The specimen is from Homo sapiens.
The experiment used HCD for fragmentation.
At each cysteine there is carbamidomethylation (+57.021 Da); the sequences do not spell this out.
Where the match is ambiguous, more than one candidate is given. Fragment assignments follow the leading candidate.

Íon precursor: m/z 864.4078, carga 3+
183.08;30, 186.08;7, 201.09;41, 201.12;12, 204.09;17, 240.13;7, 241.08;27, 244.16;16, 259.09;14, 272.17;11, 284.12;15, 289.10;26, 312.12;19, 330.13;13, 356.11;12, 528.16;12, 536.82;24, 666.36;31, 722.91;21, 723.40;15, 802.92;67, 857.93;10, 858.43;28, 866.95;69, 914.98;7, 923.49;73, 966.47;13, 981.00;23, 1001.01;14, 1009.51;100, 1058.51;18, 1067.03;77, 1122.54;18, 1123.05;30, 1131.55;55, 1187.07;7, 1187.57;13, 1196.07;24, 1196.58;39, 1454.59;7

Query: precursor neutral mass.
With 1.00728 as the proton mass, (m/z − 1.00728) × 3 = 2590.202 Da.

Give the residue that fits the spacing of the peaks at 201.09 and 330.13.
Spacing 129.04 -> glutamate (E), residue mass 129.04.

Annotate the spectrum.
- b2-H2O, 183.08
- b2, 201.09
- int(EE-H2O), 241.08
- int(EE), 259.09
- y2, 272.17
- int(QC), 289.10
- b3-H2O, 312.12
- b3, 330.13
- y9^2, 536.82
- y11^2, 666.36
- y12^2, 722.91
- y13^2, 802.92
- y14-NH3^2, 858.43
- y14^2, 866.95
- y15-NH3^2, 914.98
- y15^2, 923.49
- y16^2, 981.00
- y17-NH3^2, 1001.01
- y17^2, 1009.51
- y18-NH3^2, 1058.51
- y18^2, 1067.03
- y19-H2O^2, 1122.54
- y19-H2O^2 iso1, 1123.05
- y19^2, 1131.55
- y20-H2O^2, 1187.07
- y20-NH3^2, 1187.57
- y20^2, 1196.07
- y20^2 iso1, 1196.58

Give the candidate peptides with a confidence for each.
EAEEDGDLQCLCVKTTSQVRPR
Assignment confidence: 99%

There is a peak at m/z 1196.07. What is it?
Peak at m/z 1196.07, assigned y20^2: the last 20 residues (EEDGDLQCLCVKTTSQVRPR), charge 2+.